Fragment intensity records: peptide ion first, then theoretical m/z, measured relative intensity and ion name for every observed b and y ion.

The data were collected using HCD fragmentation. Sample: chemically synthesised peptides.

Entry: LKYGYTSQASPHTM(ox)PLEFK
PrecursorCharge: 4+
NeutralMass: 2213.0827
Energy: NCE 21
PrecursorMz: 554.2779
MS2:
- 941.473 [23] "b8"
- 905.427 [10] "y16^2"
- 876.917 [10] "y15^2"
- 813.414 [67] "b7"
- 795.385 [80] "y14^2"
- 791.372 [20] "b14^2"
- 744.861 [360] "y13^2"
- 726.382 [125] "b6"
- 701.345 [588] "y12^2"
- 701.007 [110] "y18^3"
- 667.330 [34] "b12^2"
- 658.308 [273] "y17^3"
- 640.977 [12] "b17^3"
- 637.316 [1000] "y11^2"
- 633.361 [39] "y5"
- 625.334 [87] "b5"
- 601.797 [289] "y10^2"
- 584.947 [27] "y15^3"
- 558.281 [230] "y9^2"
- 550.275 [600] "b10^2"
- 530.592 [81] "y14^3"
- 509.755 [70] "y8^2"
- 506.759 [59] "b9^2"
- 496.910 [224] "y13^3"
- 471.240 [134] "b8^2"
- 467.899 [112] "y12^3"
- 441.225 [10] "y7^2"
- 425.213 [22] "y11^3"
- 423.224 [11] "y3"
- 407.211 [105] "b7^2"
- 405.250 [12] "b3"
- 401.534 [8] "y10^3"
- 363.695 [116] "b6^2"
- 313.171 [8] "b5^2"
- 294.181 [115] "y2"
- 242.186 [183] "b2"
- 147.113 [14] "y1"

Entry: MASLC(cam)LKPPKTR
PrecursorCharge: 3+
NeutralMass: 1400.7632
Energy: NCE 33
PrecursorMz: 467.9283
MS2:
- 1112.661 [3] "y9"
- 999.577 [65] "y8"
- 839.546 [104] "y7"
- 726.462 [183] "y6"
- 635.869 [421] "y11^2"
- 614.333 [3] "b11^2"
- 600.350 [375] "y10^2"
- 598.367 [1000] "y5"
- 563.232 [3] "b5"
- 556.834 [109] "y9^2"
- 501.314 [130] "y4"
- 500.292 [227] "y8^2"
- 451.235 [3] "b8^2"
- 420.277 [12] "y7^2"
- 404.262 [13] "y3"
- 363.735 [33] "y6^2"
- 299.687 [121] "y5^2"
- 290.117 [37] "b3"
- 276.167 [18] "y2"
- 251.161 [20] "y4^2"
- 203.085 [123] "b2"
- 175.119 [82] "y1"

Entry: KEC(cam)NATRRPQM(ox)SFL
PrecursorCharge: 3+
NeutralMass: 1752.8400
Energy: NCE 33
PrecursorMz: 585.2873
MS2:
- 813.380 [1000] "y13^2"
- 811.880 [149] "b13^2"
- 748.858 [662] "y12^2"
- 738.349 [122] "y6"
- 738.346 [122] "b12^2"
- 694.830 [35] "b11^2"
- 668.843 [99] "y11^2"
- 621.312 [35] "b10^2"
- 611.822 [35] "y10^2"
- 576.303 [44] "y9^2"
- 557.283 [33] "b9^2"
- 513.238 [15] "y4"
- 508.756 [31] "b8^2"
- 430.706 [23] "b7^2"
- 279.170 [152] "y2"
- 258.145 [43] "b2"
- 132.102 [414] "y1"

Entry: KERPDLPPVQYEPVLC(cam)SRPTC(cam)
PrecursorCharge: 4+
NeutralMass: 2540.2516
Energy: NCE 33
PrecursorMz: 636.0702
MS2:
- 1452.748 [37] "b12"
- 1160.642 [100] "b10"
- 1089.518 [628] "y9"
- 1032.584 [183] "b9"
- 992.465 [140] "y8"
- 893.397 [837] "y7"
- 881.480 [36] "b15^2"
- 836.462 [62] "b7"
- 824.938 [195] "b14^2"
- 780.313 [781] "y6"
- 775.404 [105] "b13^2"
- 739.410 [142] "b6"
- 726.878 [608] "b12^2"
- 670.344 [136] "b17^3"
- 662.356 [389] "b11^2"
- 626.326 [141] "b5"
- 620.282 [409] "y5"
- 580.825 [1000] "b10^2"
- 545.263 [249] "y9^2"
- 533.250 [46] "y4"
- 516.795 [425] "b9^2"
- 467.261 [271] "b8^2"
- 447.202 [79] "y7^2"
- 418.735 [319] "b7^2"
- 390.660 [66] "y6^2"
- 387.552 [24] "b10^3"
- 377.149 [144] "y3"
- 370.208 [66] "b6^2"
- 280.096 [47] "y2"
- 179.048 [726] "y1"

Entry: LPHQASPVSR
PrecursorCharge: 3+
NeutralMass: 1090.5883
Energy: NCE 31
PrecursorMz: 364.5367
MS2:
- 744.400 [270] "y7"
- 634.331 [48] "b6"
- 616.341 [210] "y6"
- 547.299 [97] "b5"
- 545.304 [131] "y5"
- 489.759 [91] "y9^2"
- 476.262 [67] "b4"
- 458.272 [1000] "y4"
- 441.233 [261] "y8^2"
- 361.219 [345] "y3"
- 348.203 [70] "b3"
- 317.669 [30] "b6^2"
- 274.153 [47] "b5^2"
- 262.151 [295] "y2"
- 238.634 [85] "b4^2"
- 229.640 [390] "y4^2"
- 211.144 [39] "b2"
- 175.119 [189] "y1"